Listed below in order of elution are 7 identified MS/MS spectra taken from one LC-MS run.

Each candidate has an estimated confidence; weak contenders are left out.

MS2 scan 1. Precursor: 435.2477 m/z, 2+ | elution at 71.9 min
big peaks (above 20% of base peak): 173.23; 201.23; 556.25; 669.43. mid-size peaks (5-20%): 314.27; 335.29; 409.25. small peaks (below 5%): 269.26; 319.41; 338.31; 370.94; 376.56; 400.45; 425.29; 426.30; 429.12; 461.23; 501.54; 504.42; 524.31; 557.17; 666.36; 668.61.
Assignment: TVLFAYR
Assignment confidence: almost certain, 98%
Molecular formula: C42H64N10O10
Protein match: 60S ribosomal protein L35a-1 (PAPYR_3119, A0ABQ8UT20)
Protein's organism: Paratrimastix pyriformis
Neutral mass: 868.481 Da
Assigned peaks: 669.43 (y5); 201.23 (b2); 173.23 (a2); 556.25 (y4); 314.27 (b3); 335.29 (y5++); 409.25 (y3); 426.30 (precursor-H2O++); 461.23 (b4); 338.31 (y2); 557.17 (y4 13C)

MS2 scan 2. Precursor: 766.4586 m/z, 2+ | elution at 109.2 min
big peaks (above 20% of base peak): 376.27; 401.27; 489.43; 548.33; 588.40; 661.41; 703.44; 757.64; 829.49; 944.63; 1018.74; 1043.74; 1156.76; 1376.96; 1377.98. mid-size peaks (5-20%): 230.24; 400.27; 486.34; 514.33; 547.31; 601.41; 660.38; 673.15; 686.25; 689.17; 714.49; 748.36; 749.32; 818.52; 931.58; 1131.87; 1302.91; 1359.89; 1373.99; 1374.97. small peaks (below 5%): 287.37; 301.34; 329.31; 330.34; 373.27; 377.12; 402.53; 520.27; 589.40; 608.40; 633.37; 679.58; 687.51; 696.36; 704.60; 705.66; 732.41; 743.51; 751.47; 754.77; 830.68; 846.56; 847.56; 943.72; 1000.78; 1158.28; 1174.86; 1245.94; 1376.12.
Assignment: [+229.1629]-GNISLDDVIK[+229.1629]
Assignment confidence: almost certain, 99%
Molecular formula: C62[13C]8H120N14[15N]2O21
Protein match: 60S ribosomal protein L12-A (PAPYR_9600, A0ABQ8UAS1)
Protein's organism: Paratrimastix pyriformis
Neutral mass: 1530.903 Da
Assigned peaks: 944.63 (b7); 588.40 (y3); 829.49 (b6); 703.44 (y4); 757.64 (precursor-H2O++); 376.27 (y1); 1018.74 (y7); 1156.76 (b9); 1043.74 (b8); 401.27 (b2); 489.43 (y2); 514.33 (b3); 486.34 (a3); 601.41 (b4); 818.52 (y5); 714.49 (b5); 931.58 (y6); 1131.87 (y8); 589.40 (y3 13C); 704.60 (y4 13C); 830.68 (b6 13C); 373.27 (a2); 287.37 (b1); 377.12 (y1 13C)

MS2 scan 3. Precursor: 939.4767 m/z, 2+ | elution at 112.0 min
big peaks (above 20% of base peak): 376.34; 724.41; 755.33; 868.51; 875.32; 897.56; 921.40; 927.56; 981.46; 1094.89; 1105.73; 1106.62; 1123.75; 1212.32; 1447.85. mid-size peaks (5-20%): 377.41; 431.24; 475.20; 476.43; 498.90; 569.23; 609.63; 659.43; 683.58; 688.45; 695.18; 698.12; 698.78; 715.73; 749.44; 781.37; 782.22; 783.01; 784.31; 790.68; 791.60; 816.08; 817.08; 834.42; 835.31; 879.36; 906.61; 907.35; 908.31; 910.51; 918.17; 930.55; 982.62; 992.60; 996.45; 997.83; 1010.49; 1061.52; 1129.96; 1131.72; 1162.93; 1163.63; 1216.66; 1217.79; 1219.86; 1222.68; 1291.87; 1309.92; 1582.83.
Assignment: LTTDPQQLLIGEYC[+57.0215]AR
Assignment confidence: almost certain, 99%
Molecular formula: C81H132N22O27S
Protein match: Citrate lyase alpha chain (PAPYR_9652, A0ABQ8U7X2)
Protein's organism: Paratrimastix pyriformis
Neutral mass: 1876.939 Da
Assigned peaks: 755.33 (y6); 981.46 (y8); 724.41 (y12++); 868.51 (y7); 1123.75 (b10); 1094.89 (y9); 1447.85 (y12); 1105.73 (b10-H2O); 897.56 (b8); 1106.62 (b10-H2O 13C); 569.23 (y4); 930.55 (precursor-H2O++); 1163.63 (b11-NH3); 1222.68 (y10); 1291.87 (b12-H2O); 982.62 (y8 13C); 1309.92 (b12); 431.24 (b4); 992.60 (b9-H2O)

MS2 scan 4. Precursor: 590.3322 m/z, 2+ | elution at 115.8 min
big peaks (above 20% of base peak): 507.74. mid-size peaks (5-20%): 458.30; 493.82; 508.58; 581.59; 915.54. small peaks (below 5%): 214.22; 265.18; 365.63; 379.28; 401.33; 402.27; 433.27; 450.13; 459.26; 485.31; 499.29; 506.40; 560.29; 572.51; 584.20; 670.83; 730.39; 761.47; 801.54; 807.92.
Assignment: [+229.1629]-TQTGLANVF
Assignment confidence: highly likely, 90%
Molecular formula: C50[13C]4H87N12[15N]O16
Protein match: Rho-related protein rac1A (PAPYR_7226, A0ABQ8UJ44)
Protein's organism: Paratrimastix pyriformis
Neutral mass: 1178.650 Da
Assigned peaks: 458.30 (b7++); 915.54 (b7); 730.39 (b5); 801.54 (b6); 450.13 (y4); 459.26 (b2); 265.18 (y2); 560.29 (b3)

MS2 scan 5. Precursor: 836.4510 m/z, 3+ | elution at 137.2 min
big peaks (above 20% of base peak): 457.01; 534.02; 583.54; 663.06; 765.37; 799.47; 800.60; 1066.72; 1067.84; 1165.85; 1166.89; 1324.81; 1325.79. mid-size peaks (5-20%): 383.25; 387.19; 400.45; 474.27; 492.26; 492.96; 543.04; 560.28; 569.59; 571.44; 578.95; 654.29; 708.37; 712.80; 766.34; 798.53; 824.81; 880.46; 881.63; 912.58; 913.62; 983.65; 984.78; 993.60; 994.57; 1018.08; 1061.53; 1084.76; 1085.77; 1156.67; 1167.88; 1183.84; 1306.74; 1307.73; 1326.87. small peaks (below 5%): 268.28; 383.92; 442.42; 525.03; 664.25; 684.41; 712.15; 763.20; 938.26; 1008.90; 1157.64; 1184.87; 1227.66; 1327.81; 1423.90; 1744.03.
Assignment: [+229.1629]-VIELDLATVPAYLN[+0.9840]GPHSPDR
Assignment confidence: almost certain, 98%
Molecular formula: C110[13C]4H180N27[15N]O35
Neutral mass: 2506.331 Da
Assigned peaks: 1324.81 (y12); 663.06 (y12++); 1325.79 (y12 13C); 799.47 (b5); 1165.85 (b9-H2O); 1066.72 (b8-H2O); 1166.89 (b9-H2O 13C); 1067.84 (b8-H2O 13C); 800.60 (b5 13C); 457.01 (b6++); 765.37 (y7); 1061.53 (b18++); 543.04 (b8++); 383.25 (y7++); 1084.76 (b8); 983.65 (b7); 880.46 (y8); 912.58 (b6 or y17++); 492.26 (b7++); 571.44 (b3); 766.34 (y7 13C); 993.60 (y9); 578.95 (y10++); 1156.67 (y10); 881.63 (y8 13C); 474.27 (y4); 984.78 (b7 13C); 1085.77 (b8 13C); 387.19 (y3); 708.37 (y6); 1183.84 (b9); 798.53 (y15++); 1307.73 (y12-NH3); 994.57 (y9 13C); 1306.74 (y12-H2O); 400.45 (b5++); 684.41 (b4); 1184.87 (b9 13C); 763.20 (y14++); 442.42 (b2); 1157.64 (y10 13C); 1227.66 (y11); 1423.90 (y13)

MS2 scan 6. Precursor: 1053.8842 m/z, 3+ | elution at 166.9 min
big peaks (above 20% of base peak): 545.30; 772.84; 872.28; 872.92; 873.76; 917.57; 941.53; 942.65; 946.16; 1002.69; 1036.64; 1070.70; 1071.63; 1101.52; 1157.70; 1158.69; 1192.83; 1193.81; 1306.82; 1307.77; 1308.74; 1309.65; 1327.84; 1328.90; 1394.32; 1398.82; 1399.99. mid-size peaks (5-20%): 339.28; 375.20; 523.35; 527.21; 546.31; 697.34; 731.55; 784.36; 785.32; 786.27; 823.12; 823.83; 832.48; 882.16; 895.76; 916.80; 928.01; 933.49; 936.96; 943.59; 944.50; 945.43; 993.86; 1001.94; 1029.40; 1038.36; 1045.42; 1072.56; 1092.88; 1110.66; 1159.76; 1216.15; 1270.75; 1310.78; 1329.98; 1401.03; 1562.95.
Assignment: [+229.1629]-ALNGAEM[+15.9949]IFNPSATVAGLSEPLWGIEAR
Assignment confidence: highly likely, 90%
Molecular formula: C138[13C]4H224N35[15N]O43S
Protein match: Beta-alanine synthase (PAPYR_7641, A0ABQ8UCJ0)
Protein's organism: Paratrimastix pyriformis
Neutral mass: 3158.631 Da
Assigned peaks: 941.53 (y8); 942.65 (y8 13C); 1307.77 (y25-H2O++ or b23++); 1158.69 (b21++); 1070.70 (y9); 1306.82 (b10); 1157.70 (y10); 1192.83 (b9); 1036.64 (b19-H2O++); 1399.99 (y13 13C); 1327.84 (y12); 1398.82 (y13); 545.30 (y5); 823.12 (b14-H2O++); 375.20 (y3); 731.55 (y6); 546.31 (y5 13C); 1270.75 (y11)

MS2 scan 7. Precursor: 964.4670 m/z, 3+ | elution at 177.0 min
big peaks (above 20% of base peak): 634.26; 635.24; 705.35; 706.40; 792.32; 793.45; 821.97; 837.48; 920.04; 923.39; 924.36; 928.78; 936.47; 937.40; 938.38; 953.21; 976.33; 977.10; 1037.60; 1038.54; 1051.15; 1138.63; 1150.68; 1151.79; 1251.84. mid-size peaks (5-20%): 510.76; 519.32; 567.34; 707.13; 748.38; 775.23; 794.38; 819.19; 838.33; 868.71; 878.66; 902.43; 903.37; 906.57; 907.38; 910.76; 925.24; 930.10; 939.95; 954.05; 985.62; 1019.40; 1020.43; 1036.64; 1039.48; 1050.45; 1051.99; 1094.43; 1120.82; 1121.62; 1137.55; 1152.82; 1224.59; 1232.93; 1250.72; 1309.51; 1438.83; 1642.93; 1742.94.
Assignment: [+229.1629]-N[+0.9840]DYTLVTIGDDGFLTLMSADNETR
Assignment confidence: highly likely, 95%
Molecular formula: C121[13C]4H196N29[15N]O46S
Protein match: Eukaryotic translation initiation factor 5A (PAPYR_5314, A0ABQ8UHU4)
Protein's organism: Paratrimastix pyriformis
Neutral mass: 2890.379 Da
Assigned peaks: 976.33 (b16-H2O++); 792.32 (y7); 936.47 (b6); 923.39 (y8); 1150.68 (b8); 793.45 (y7 13C); 928.78 (b15++); 705.35 (y6); 634.26 (y5); 937.40 (b6 13C); 1037.60 (b7); 837.48 (b5); 519.32 (y4); 1137.55 (y10); 1050.45 (b17++); 1250.72 (y11); 838.33 (b5 13C)

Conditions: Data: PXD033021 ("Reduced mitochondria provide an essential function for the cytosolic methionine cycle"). Sample source (organism): Paratrimastix pyriformis. Conditions of this sample: material: cells; tmt channels: differential centrifugation subcellular fractions (LOPIT). The protease here was trypsin. Acquired on Orbitrap Fusion with CID. Fragment tolerance: 0.5 m/z.